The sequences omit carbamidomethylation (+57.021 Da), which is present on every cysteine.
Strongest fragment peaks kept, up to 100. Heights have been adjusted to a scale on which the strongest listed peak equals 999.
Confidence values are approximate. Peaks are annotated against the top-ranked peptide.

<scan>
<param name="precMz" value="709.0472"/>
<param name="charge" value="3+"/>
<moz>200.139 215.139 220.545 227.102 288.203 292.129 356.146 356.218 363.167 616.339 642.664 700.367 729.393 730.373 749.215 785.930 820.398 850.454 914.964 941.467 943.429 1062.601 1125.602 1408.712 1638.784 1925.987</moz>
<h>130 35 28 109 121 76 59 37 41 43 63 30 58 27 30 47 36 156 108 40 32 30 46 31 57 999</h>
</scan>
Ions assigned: 288.203: y2+; 616.339: y5+; 729.393: y12++; 785.930: y13++; 850.454: y14++; 914.964: y15++; 1925.987: y16+; 642.664: y16+++; 200.139: b2+; 215.139: int(IT); 227.102: int(PE); 356.146: int(PEE)
Suggested sequence: AKPEEITERVENIQAELR [fairly high]
Chemical formula: C90H153N27O32 | Calculated mass: 2124.1175 Da | Precursor error: +1.1 ppm | Matched intensity: 78% | Backbone bonds with an ion: 7 of 17 | Order not fixed by the main ion series: A1-K2, T7-I13, Q14-E16, L17-R18

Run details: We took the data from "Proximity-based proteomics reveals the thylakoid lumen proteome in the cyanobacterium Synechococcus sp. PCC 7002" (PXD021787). The study's record names Synechococcus sp. and Picosynechococcus sp. PCC 7002. APEX2 proximity labelling was used to map the thylakoid lumen proteome of the cyanobacterium Synechococcus sp. PCC 7002. Biotinylated proteins from cells expressing lumen-targeted PsbU-APEX2 were compared with those from cells expressing cytoplasmic GFP-APEX2 (two independent samples each) by label-free proteomics. Recorded for this sample: strain: PCC 7002; material: cells; medium: A+ medium, 37 °C, continuous light; treatment: biotin-phenol 2.5 mM 30 min then H2O2 10 mM 1 min (APEX2 labelling); extract: streptavidin enrichment of biotinylated proteins, on-bead trypsin digest. Peptides were generated by digestion with trypsin. Data acquired on Q Exactive HF-X. Where isotope peaks gave a fragment's charge, it was converted to its singly charged m/z.